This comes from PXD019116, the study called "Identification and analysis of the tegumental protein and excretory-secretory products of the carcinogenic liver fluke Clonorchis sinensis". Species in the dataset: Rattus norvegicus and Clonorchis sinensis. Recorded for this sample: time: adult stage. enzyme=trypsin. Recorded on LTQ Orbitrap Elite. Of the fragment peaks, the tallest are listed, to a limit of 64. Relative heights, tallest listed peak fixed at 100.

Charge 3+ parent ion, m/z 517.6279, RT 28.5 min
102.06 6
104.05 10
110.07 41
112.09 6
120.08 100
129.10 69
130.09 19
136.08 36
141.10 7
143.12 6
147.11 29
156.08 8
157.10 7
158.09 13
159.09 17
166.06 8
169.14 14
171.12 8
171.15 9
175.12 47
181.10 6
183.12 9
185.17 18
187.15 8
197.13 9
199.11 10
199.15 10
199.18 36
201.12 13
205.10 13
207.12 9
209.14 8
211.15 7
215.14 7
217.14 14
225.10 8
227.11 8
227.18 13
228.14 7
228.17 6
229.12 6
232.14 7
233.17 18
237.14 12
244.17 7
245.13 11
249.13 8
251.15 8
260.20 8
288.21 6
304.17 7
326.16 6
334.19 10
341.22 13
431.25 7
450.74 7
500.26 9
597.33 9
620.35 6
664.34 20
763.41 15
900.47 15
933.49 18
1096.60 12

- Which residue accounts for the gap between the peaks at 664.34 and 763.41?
  That is a gap of 99.07, so it matches valine (V) (residue mass 99.07).

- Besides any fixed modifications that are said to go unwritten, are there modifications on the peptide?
  No modification to report.

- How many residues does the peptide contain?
  It contains 14 residues.

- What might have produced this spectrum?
    LIMPPVHVFGVEGR	99%

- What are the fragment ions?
  102.06 [Imm-E], 104.05 [Imm-M], 110.07 [Imm-H], 112.09 [Imm-R-NH3], 120.08 [Imm-F], 158.09 [y1-NH3], 175.12 [y1], 181.10 [y3(2+)], 199.18 [a2], 227.18 [b2], 232.14 [y2], 304.17 [int(VFG)], 326.16 [int(MPP)], 334.19 [int(PVH)], 431.25 [int(PPVH)], 450.74 [y8(2+)], 597.33 [y11(2+)], 664.34 [y6], 763.41 [y7], 900.47 [y8], 1096.60 [y10]

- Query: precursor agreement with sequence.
  theoretical_mz=517.6219; error=+11.6 ppm.

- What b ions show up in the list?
  b2.

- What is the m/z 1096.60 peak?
  The annotation at m/z 1096.60 is y10, which stands for the last 10 residues (PVHVFGVEGR), charge 1+.